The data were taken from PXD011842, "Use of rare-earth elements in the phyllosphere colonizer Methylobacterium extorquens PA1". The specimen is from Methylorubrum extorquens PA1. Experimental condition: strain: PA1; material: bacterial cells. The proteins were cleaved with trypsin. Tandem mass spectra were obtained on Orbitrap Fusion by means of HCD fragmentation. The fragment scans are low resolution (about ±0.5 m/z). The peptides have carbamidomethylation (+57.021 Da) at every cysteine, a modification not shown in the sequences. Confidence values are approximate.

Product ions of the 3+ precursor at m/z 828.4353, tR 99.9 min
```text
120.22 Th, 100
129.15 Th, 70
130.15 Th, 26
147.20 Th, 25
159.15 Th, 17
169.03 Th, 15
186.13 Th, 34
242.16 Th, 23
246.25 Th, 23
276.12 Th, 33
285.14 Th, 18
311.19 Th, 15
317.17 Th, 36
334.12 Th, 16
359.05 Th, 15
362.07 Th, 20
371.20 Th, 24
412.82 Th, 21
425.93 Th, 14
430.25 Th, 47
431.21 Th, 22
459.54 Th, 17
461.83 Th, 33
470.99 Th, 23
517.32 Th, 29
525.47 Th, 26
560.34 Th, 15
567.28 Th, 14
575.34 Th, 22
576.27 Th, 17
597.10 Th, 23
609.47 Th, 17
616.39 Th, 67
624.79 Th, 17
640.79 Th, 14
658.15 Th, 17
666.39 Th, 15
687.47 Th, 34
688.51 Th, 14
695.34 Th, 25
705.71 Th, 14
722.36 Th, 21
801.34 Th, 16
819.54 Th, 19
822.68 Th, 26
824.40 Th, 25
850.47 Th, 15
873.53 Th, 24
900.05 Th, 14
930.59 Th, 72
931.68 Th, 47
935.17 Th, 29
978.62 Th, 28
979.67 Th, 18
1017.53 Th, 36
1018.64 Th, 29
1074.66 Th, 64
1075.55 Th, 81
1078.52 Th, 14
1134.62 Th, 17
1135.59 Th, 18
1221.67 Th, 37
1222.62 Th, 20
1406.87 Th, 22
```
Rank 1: FKADFIQAGVGQFGSGWAWLAVK - 99%
Modifications: none; Chemical formula: C120H171N29O29; Theoretical neutral mass: 2482.2798 Da; Explained intensity: 58%; Bond coverage: 18 of 22; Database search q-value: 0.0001; Protein's organism: Methylorubrum extorquens; Stretches of unproven order: F1-K2, A3-F5, A8-G9
Peak assignments: 120.22 -> Imm-F, 129.15 -> y1-H2O, 147.20 -> y1, 159.15 -> Imm-W, 246.25 -> y2, 276.12 -> b2, 317.17 -> y3, 362.07 -> b6++, 425.93 -> b7++, 430.25 -> y4, 609.47 -> b5, 616.39 -> y5, 666.39 -> y12-H2O++, 687.47 -> y6, 688.51 -> y6 M+1, 705.71 -> b13++, 722.36 -> b6, 822.68 -> p-H2O+++, 850.47 -> b7, 873.53 -> y7, 930.59 -> y8, 931.68 -> y8 M+1, 978.62 -> b9, 979.67 -> b9 M+1, 1017.53 -> y9, 1018.64 -> y9 M+1, 1074.66 -> y10, 1134.62 -> b11, 1221.67 -> y11, 1222.62 -> y11 M+1, 1406.87 -> y13